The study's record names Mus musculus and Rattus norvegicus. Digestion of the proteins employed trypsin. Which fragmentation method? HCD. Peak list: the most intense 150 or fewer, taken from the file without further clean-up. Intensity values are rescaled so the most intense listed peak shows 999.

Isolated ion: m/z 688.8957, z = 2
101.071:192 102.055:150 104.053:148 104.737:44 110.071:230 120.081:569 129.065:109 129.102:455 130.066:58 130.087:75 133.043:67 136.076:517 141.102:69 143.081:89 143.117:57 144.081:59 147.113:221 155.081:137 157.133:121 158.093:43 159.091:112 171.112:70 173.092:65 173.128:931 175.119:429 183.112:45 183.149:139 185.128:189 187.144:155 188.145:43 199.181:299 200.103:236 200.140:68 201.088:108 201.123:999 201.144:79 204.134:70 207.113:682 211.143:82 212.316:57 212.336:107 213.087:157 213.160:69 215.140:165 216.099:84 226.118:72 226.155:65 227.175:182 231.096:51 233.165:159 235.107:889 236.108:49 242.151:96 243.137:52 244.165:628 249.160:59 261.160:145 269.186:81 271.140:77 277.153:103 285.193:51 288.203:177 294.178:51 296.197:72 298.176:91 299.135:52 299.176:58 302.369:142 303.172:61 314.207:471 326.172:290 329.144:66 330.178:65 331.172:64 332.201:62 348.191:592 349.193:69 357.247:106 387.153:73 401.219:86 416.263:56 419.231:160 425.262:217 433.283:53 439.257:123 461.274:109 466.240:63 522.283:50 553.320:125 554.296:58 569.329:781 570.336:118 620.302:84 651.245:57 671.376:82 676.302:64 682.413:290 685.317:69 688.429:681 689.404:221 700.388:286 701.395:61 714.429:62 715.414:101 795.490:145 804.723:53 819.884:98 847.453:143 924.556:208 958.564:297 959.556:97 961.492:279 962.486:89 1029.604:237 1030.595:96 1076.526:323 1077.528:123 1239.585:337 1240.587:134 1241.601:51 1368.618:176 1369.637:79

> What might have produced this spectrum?
SFIAYLIPDIPK
Confidence: 0.99

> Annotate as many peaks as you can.
y1 = 147.113; y2 = 244.165; y3 = 357.247; y5 = 569.329; y6 = 682.413; y7 = 795.490; y8 = 958.564; y9 = 1029.604; b2 = 235.107; b3 = 348.191; b4 = 419.231; y1-H2O = 129.102; y1-NH3 = 130.087; y2-H2O = 226.155; b3-H2O = 330.178; b4-H2O = 401.219; a2 = 207.113; internal IPD = 326.172; internal FIA = 332.201; internal LIPD = 439.257; internal IAYL = 461.274; immonium F = 120.081; immonium Y = 136.076; b2 isotope = 236.108; b3 isotope = 349.193; y5 isotope = 570.336; y8 isotope = 959.556; y9 isotope = 1030.595
Another precursor seems to contribute: SLLLAGAAEYDNFFQHLR, charge 3, m/z 689.02; its peaks: y1 = 175.119; b2 = 201.123; y2 = 288.203; b3 = 314.207; y3 = 425.262; y4 = 553.320; y5 = 700.388; y6 = 847.453; y7 = 961.492; y8 = 1076.526; y9 = 1239.585; y10 = 1368.618